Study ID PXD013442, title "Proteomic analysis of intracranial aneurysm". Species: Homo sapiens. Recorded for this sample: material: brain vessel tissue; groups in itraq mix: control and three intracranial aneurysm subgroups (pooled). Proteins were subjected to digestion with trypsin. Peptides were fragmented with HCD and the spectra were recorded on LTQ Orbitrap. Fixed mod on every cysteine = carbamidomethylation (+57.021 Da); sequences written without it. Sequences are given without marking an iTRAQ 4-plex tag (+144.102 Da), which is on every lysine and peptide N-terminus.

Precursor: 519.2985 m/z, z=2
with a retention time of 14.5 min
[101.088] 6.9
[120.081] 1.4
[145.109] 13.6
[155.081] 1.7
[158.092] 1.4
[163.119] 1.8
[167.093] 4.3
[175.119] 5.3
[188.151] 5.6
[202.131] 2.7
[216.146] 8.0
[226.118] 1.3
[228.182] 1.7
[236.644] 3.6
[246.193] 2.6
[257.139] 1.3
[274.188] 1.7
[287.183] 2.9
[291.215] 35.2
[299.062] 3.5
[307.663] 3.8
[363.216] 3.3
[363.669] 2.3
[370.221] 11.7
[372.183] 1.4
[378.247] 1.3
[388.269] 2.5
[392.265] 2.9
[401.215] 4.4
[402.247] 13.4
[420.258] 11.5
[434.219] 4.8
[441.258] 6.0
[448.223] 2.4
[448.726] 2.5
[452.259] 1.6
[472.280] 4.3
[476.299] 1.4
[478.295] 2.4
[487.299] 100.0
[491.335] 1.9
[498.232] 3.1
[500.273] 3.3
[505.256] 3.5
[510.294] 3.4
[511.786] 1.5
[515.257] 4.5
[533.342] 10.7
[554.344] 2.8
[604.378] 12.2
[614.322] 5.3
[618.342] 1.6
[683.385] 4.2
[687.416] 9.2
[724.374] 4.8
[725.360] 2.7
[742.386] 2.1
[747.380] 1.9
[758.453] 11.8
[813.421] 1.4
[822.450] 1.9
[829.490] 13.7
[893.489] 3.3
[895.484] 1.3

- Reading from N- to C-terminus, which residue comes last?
  Lysine, symbol K.

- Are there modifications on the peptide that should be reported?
  Yes: oxidation on M3.

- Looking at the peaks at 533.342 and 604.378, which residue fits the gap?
  The residue mass of alanine (A) is 71.037, which matches the gap of 71.036.

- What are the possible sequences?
  AAM(+15.99)ALEK (confident)

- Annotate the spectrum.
  145.109 tag ion, 188.151 a1, 216.146 b1, 274.188 y1-NH3, 287.183 b2, 291.215 y1, 370.221 b3-CH4SO, 402.247 y2-H2O, 420.258 y2, 434.219 b3, 441.258 b4-CH4SO, 487.299 p-CH4SO^2, 505.256 b4, 510.294 p-H2O^2, 533.342 y3, 554.344 b5-CH4SO, 604.378 y4, 618.342 b5, 683.385 b6-CH4SO, 687.416 y5-CH4SO, 747.380 b6, 758.453 y6-CH4SO, 822.450 y6

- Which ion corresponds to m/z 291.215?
  m/z 291.215 is identified as y1, representing the last residue (K), charge 1+.